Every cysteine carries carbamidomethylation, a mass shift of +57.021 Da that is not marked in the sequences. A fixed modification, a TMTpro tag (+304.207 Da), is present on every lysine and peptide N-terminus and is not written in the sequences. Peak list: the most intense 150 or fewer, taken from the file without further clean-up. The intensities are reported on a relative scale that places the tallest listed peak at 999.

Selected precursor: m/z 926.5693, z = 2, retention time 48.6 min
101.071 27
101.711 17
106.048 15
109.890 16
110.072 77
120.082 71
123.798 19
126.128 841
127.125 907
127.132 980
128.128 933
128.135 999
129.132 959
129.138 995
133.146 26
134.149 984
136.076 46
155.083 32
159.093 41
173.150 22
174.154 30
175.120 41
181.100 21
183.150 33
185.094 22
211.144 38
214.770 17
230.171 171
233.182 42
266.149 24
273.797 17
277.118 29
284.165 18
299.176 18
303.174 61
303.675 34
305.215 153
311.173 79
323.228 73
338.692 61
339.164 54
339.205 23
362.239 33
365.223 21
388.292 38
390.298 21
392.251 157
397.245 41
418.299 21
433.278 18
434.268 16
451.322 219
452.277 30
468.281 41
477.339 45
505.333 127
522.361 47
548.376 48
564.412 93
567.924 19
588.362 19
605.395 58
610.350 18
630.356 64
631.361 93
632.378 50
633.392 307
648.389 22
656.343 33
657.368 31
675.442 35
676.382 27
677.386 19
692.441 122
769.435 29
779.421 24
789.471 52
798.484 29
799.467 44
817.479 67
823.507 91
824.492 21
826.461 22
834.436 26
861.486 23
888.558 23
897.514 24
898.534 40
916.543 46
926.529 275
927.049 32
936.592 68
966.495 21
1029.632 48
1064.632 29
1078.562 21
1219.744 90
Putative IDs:
1) SLQPSVLMQLK	0.99
Bond coverage: 8 of 10; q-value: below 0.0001; From protein: COMM domain-containing protein 5 (Commd5, Q8R395); Residues: 171-181; Taxon: Mus musculus; Residues whose order the peaks leave open: P4-S5, M8-Q9
Explained peaks: Q immonium 101.071, reporter ion 126.128, reporter ion 127.125, reporter ion 127.132, reporter ion 128.128, reporter ion 128.135, reporter ion 129.132, reporter ion 129.138, reporter ion 133.146, reporter ion 134.149, internal PSV-H2O 266.149, internal PSV 284.165, whole tag 305.215, internal LQP 339.205, b1 392.251, internal PSVL 397.245, y1 451.322, a2 477.339, b2 505.333, y2 564.412, a3 605.395, b3 633.392, internal PSVLMQ 656.343, y3-NH3 675.442, b5-H2O 799.467, b5 817.479, y4 823.507, a6 888.558, b6-H2O 898.534, b6 916.543, y5 936.592, b7 1029.632, y8 1219.744

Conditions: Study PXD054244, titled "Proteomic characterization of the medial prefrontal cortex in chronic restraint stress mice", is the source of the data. Taxonomy: Mus musculus. Experimental condition: material: medial prefrontal cortex. The enzyme used for digestion was trypsin. Spectra from Orbitrap Fusion Lumos.